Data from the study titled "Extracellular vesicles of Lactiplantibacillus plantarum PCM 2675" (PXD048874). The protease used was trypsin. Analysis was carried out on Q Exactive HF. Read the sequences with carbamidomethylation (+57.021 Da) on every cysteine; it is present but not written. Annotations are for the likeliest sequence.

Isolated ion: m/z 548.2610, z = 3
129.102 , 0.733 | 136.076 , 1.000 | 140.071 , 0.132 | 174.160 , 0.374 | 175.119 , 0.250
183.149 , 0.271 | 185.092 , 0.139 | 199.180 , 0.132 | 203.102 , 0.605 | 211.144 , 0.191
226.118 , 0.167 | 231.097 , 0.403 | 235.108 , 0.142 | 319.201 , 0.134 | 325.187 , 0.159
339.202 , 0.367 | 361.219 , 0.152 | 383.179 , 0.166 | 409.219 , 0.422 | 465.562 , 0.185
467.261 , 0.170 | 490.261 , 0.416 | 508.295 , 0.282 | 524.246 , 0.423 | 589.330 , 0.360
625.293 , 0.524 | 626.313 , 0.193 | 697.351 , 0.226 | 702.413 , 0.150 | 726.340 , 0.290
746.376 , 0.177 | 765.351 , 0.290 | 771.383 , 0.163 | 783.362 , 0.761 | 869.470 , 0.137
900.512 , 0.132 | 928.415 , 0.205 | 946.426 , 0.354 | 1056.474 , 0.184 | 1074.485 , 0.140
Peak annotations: 175.119 = y1; 409.219 = y3; 524.246 = y4; 625.293 = y5; 726.340 = y6; 783.362 = y7; 946.426 = y8; 1074.485 = y10; 231.097 = b2; 626.313 = b6; 697.351 = b7; 765.351 = y7-H2O; 383.179 = y7-H2O^2; 928.415 = y8-H2O; 1056.474 = y10-H2O; 203.102 = a2; 183.149 = PL-CO internal; 211.144 = PL internal; 235.108 = AY internal; 339.202 = PLQ internal; 467.261 = PLQGA internal; 136.076 = imm. Y
Peptide: TEPLQGAYGTTDAYR [0.99]
Modifications: none | Monoisotopic mass: 1641.7635 Da | Precursor mass error: -1.4 ppm | Backbone bonds with an ion: 10 of 14 | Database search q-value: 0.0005 | Precursor neutral mass: 1641.761 Da | Order taken from the database: T1-E2, P3-Q5, A13-Y14
Further peaks fit a co-eluting peptide: KVPQVSTPTLVEVSR, 3+, precursor 547.32. Ions: 361.219 = y3; 490.261 = y4; 589.330 = y5; 702.413 = y6; 900.512 = y8